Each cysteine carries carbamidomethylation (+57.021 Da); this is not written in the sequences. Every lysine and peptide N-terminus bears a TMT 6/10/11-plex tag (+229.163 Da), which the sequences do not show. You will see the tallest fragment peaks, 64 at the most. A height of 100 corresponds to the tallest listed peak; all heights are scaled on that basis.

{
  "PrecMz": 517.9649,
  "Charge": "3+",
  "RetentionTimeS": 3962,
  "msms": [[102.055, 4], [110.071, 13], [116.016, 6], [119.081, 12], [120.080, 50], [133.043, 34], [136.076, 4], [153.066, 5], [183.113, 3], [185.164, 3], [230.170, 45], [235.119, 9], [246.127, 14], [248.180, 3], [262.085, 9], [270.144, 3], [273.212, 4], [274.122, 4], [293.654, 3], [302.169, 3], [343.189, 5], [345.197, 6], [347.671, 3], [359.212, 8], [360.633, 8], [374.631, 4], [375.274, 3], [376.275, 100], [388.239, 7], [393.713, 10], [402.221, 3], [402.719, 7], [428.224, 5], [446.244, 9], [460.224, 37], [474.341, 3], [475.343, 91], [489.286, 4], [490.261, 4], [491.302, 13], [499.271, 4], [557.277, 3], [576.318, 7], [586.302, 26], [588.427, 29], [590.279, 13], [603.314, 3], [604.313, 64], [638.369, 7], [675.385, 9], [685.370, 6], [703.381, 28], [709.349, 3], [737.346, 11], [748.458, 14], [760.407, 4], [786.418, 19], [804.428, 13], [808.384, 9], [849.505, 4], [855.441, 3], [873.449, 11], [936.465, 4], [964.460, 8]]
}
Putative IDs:
1. ESASVTCLVK, very high, 99%
Modified residues: only the fixed ones
Elemental formula: C61[13C]8H120N14[15N]2O21S
Calculated mass: 1550.8744 Da
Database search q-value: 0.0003
Observed mass: 1550.873 Da
Marked peaks: 376.275 = y1, 475.343 = y2, 588.427 = y3, 748.458 = y4, 849.505 = y5, 359.212 = b1, 446.244 = b2, 604.313 = b4, 703.381 = b5, 804.428 = b6, 964.460 = b7, 499.271 = b3-H2O, 586.302 = b4-H2O, 685.370 = b5-H2O, 786.418 = b6-H2O, 489.286 = a3, 576.318 = a4, 675.385 = a5, 936.465 = a7, 246.127 = internal CL-CO, 262.085 = internal TC, 274.122 = internal CL, 102.055 = immonium E, 133.043 = immonium C(cam), 230.170 = tag ion

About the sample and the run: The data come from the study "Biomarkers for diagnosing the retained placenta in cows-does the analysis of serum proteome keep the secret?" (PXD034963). The sample is from Bos taurus. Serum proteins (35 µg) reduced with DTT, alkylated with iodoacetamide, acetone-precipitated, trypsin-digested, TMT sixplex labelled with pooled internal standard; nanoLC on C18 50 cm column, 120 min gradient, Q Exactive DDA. Sample conditions: material: serum; time: 12-24 h after calving; mixed groups: retained placenta and physiologic puerperium samples plus pooled internal standard. The proteins underwent trypsin digestion. Note that the instrument was Q Exactive.